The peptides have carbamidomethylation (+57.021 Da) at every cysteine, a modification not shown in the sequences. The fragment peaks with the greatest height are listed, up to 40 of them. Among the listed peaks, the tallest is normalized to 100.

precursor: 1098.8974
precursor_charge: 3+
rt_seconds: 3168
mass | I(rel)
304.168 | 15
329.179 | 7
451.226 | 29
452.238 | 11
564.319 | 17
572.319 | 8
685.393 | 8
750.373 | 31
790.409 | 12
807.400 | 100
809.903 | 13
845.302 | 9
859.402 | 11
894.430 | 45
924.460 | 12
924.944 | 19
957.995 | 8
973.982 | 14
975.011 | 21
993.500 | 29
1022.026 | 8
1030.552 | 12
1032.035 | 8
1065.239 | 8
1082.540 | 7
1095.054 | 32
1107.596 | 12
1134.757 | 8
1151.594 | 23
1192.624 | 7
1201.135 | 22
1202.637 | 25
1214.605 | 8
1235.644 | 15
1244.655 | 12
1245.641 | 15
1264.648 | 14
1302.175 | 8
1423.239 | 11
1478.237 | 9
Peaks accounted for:
451.226,y(3) +FER
564.319,y(4) +L
750.373,y(6) +GE
807.400,y(7) +G
894.430,y(8) +S
993.500,y(9) +V
1235.644,y(11) +EI
924.460,b(16)++
973.982,b(17)++ +V
1095.054,b(19)++ +LE
1151.594,b(20)++ +I
1201.135,b(21)++ +V
1244.655,b(22)++ +S
1022.026,b(18)-NH3++
1192.624,b(21)-NH3++
1264.648,b(23)-NH3++
Top candidate: LVQCVDAFEEKANIVMVLEIVSGGELFER (90%)
Mods: only the fixed ones; Molecular formula: C146H236N36O46S2; Backbone bonds with an ion: 10 of 28; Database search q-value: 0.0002; Precursor neutral mass: 3293.670 Da

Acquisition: The origin of the sample is Ovis aries. The protease used was trypsin. MS instrument: timsTOF Pro.